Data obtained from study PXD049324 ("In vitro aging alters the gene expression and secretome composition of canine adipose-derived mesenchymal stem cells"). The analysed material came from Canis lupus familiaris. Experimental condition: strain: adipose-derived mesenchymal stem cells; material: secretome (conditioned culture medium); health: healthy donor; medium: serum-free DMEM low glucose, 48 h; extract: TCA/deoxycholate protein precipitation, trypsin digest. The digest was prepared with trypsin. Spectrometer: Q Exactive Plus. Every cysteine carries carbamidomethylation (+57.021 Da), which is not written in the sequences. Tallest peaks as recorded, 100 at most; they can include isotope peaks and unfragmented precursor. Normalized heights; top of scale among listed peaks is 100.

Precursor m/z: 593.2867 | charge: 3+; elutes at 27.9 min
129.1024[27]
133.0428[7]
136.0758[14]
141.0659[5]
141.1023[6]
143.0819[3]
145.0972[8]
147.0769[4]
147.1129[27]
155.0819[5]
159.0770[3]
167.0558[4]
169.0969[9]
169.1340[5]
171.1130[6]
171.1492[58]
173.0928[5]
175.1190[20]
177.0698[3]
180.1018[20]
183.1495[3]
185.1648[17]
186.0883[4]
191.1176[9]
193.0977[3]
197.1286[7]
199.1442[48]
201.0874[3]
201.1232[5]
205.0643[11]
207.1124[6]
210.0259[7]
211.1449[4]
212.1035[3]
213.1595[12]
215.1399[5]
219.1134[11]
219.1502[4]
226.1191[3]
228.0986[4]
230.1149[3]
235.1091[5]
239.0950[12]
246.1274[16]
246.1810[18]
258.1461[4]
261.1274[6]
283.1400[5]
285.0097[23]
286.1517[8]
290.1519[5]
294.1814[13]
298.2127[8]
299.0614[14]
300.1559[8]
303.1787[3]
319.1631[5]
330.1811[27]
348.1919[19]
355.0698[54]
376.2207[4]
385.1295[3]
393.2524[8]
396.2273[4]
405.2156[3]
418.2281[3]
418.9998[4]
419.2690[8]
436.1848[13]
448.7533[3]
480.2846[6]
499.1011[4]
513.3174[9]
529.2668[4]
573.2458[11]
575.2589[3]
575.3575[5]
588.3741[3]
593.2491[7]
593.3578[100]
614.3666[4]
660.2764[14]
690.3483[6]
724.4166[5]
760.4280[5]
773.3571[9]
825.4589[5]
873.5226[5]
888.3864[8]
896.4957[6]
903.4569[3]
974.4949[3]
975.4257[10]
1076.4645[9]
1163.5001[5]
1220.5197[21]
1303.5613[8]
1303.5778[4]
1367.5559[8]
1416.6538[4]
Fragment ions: {"147.11": "y(1) +K", "436.18": "y(3) +CE", "573.25": "y(4) +H", "660.28": "y(5) +S", "773.36": "y(6) +L", "888.39": "y(7) +D", "975.43": "y(8) +S", "1076.46": "y(9) +T", "1163.50": "y(10) +S", "1220.52": "y(11) +G", "1367.56": "y(12) +M[+15.9949]", "199.14": "b(2) +VV", "298.21": "b(3) +V", "129.10": "y(1)-H2O", "258.15": "y(2)-H2O", "1303.56": "y(12)-CH4SO", "171.15": "a(2)", "385.13": "SHC internal", "133.04": "imm. C(cam)"}
Proposed peptide: VVVLM[+15.9949]GSTSDLSHCEK
How sure: confident, 99%
Formula: C73H124N20O27S2 | Monoisotopic mass: 1776.8386 Da | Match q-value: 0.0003 | Precursor neutral mass: 1776.838 Da | Order not shown by the fragments: C14-E15